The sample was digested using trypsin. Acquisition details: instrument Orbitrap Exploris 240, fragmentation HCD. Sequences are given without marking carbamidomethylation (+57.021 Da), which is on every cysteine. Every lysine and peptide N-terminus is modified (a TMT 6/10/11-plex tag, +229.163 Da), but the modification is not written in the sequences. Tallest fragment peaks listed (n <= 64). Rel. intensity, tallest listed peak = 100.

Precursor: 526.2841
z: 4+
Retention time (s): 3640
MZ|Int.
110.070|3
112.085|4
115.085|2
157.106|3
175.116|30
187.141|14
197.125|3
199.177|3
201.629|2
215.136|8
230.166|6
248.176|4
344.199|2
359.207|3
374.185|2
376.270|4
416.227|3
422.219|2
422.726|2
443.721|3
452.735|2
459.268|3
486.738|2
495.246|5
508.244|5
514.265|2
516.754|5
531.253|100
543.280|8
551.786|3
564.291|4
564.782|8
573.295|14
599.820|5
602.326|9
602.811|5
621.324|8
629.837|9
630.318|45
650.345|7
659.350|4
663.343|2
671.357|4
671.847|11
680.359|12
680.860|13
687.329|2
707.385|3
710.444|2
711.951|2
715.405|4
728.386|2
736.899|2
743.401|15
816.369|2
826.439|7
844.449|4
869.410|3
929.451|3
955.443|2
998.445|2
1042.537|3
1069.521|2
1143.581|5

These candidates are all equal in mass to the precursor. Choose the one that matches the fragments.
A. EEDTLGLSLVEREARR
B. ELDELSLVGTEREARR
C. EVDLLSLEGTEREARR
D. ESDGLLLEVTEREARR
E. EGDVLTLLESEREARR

Pick E, EGDVLTLLESEREARR.

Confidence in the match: confident
Peak labels: 531.253: b3+ | 630.318: b4+ | 175.116: y1+ | 743.401: b5+ | 573.295: y9++ | 187.141: int. LT-CO | 680.860: y11++ M+1 | 680.359: y11++ | 671.847: y11-NH3++ | 629.837: y10++ | 602.326: a4+ | 564.782: y9-NH3++ | 215.136: int. LT | 621.324: y10-NH3++ | 826.439: b6-H2O+ | 230.166: intact tag | 508.244: y8-NH3++ | 516.754: y8++ | 112.085: Imm-R-NH3 | 715.405: a5+ | 844.449: b6+ | 671.357: y11-H2O++ | 564.291: y9-H2O++ | 416.227: b2+ | 443.721: y7-NH3++ | 157.106: y1-H2O+ | 359.207: b1+ | 197.125: int. LT-H2O | 344.199: y5++ | 201.629: y3++ | 728.386: y12-NH3++ | 736.899: y12++ | 514.265: y4-NH3+